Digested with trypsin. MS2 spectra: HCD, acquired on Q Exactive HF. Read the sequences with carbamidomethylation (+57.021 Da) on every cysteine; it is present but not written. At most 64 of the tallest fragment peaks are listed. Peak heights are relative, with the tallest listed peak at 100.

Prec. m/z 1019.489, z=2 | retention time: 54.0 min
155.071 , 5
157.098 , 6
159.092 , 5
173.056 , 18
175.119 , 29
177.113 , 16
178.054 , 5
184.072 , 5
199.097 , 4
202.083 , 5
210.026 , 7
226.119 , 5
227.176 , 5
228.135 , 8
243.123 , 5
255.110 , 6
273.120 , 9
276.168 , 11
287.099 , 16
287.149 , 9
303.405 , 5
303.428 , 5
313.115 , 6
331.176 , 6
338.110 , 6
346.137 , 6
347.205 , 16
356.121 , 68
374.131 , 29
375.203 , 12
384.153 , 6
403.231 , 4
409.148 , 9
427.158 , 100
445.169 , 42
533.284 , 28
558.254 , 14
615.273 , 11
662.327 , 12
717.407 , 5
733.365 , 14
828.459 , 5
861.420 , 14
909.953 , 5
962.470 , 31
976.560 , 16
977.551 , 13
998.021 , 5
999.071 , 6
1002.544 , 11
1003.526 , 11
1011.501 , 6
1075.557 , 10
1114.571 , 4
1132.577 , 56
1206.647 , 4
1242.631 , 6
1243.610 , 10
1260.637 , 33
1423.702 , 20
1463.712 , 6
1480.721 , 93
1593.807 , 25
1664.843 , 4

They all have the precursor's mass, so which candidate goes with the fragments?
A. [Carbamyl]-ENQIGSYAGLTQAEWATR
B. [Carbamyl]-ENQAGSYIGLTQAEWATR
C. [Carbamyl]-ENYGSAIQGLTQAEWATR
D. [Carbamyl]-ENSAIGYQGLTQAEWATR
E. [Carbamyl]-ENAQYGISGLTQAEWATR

D. For the b and y ions, the match counts are 12 for A, 12 for B, 13 for C, 21 for D and 12 for E.

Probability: 90%
Marked peaks: Imm-W at 159.092, b1 at 173.056, y1 at 175.119, int. NS-H2O at 184.072, int. NS at 202.083, int. NSA-H2O at 255.110, int. NSA at 273.120, y2 at 276.168, b2 at 287.099, a3 at 346.137, y3 at 347.205, b3-H2O at 356.121, b3 at 374.131, b4-H2O at 427.158, b4 at 445.169, y4 at 533.284, b5 at 558.254, b6 at 615.273, y5 at 662.327, y6 at 733.365, y7 at 861.420, y8 at 962.470, y9 at 1075.557, y10-H2O at 1114.571, y10 at 1132.577, y11-H2O at 1242.631, y11-NH3 at 1243.610, y11 at 1260.637, y12 at 1423.702, y13 at 1480.721, y14 at 1593.807, y15 at 1664.843